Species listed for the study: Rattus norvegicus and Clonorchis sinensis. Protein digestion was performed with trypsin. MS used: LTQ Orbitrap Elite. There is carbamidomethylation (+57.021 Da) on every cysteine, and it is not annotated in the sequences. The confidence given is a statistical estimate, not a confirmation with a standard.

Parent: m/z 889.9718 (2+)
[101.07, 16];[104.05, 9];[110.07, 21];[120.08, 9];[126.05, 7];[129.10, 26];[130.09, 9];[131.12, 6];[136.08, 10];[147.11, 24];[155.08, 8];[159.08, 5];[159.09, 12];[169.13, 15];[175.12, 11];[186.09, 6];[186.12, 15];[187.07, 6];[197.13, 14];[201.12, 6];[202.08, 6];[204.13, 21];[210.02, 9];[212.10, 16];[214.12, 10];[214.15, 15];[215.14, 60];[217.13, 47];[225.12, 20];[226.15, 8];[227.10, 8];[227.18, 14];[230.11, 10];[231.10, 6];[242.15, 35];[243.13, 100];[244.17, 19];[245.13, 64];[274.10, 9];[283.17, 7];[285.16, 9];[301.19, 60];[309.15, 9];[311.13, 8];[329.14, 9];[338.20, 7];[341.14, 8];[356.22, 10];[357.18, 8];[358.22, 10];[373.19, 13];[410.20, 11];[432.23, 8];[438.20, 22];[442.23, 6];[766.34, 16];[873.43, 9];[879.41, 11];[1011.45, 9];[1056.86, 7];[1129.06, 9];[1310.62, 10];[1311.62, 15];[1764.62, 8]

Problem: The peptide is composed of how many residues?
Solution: Peptide length = 17 residues.

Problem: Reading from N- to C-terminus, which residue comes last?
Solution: Lysine (K)

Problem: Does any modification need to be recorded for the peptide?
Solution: No.

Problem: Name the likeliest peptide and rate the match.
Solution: ELILPPNEPGSSIMPGK, very high

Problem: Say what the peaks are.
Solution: 104.05 is imm(M), 129.10 is y1-H2O, 130.09 is y1-NH3, 147.11 is y1, 186.12 is y2-H2O, 204.13 is y2, 215.14 is a2, 225.12 is b2-H2O, 243.13 is b2, 283.17 is y3-H2O, 301.19 is y3, 309.15 is internal-PPN, 329.14 is internal-PGSS, 338.20 is b3-H2O, 341.14 is internal-PNE, 356.22 is b3, 432.23 is y4, 438.20 is internal-PPNE, 442.23 is internal-PGSSI, 873.43 is y9

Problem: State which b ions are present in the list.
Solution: b2 and b3.

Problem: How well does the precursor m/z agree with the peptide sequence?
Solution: With a calculated m/z of 889.9715, the error comes to +0.4 ppm.

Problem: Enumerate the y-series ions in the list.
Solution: y1, y2, y3, y4 and y9.

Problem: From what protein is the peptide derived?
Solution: fumarate hydratase (CSKR_110661, A0A419PP94, Clonorchis sinensis), residues 331 to 347; it is shared, with other genes numbering 1.